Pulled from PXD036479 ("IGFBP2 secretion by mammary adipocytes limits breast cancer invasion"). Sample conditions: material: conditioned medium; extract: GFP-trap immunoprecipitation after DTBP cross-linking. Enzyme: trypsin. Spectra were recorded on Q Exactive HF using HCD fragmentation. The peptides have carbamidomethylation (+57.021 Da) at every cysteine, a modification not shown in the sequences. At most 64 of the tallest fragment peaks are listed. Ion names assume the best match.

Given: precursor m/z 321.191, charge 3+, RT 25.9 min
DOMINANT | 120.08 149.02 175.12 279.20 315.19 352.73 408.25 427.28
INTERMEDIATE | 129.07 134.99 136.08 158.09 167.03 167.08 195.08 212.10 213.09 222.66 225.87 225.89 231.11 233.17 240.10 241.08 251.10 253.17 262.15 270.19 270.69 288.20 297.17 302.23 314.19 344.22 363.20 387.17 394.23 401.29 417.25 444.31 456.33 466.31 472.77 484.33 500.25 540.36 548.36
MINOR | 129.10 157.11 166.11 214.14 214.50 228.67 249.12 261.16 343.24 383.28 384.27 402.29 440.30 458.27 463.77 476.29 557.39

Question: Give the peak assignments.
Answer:
mz,ion
175.12,y1+
166.11,y2++
444.31,y3+
222.66,y3++
557.39,y4+
279.20,y4++
352.73,y5++
417.25,y6++
394.23,b6++
157.11,y1-H2O+
158.09,y1-NH3+
314.19,y2-NH3+
427.28,y3-NH3+
214.14,y3-NH3++
540.36,y4-NH3+
270.69,y4-NH3++
344.22,y5-NH3++
408.25,y6-H2O++
240.10,b2-H2O+
241.08,b2-NH3+
387.17,b3-H2O+
500.25,b4-H2O+
315.19,parent-H2O+++
233.17,internal-FL-CO
261.16,internal-FL
270.19,internal-LR
383.28,internal-LLR
120.08,imm F

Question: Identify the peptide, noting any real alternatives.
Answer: QEFLLRR [99%]

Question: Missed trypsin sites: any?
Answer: Number missed: 1, directly after R6.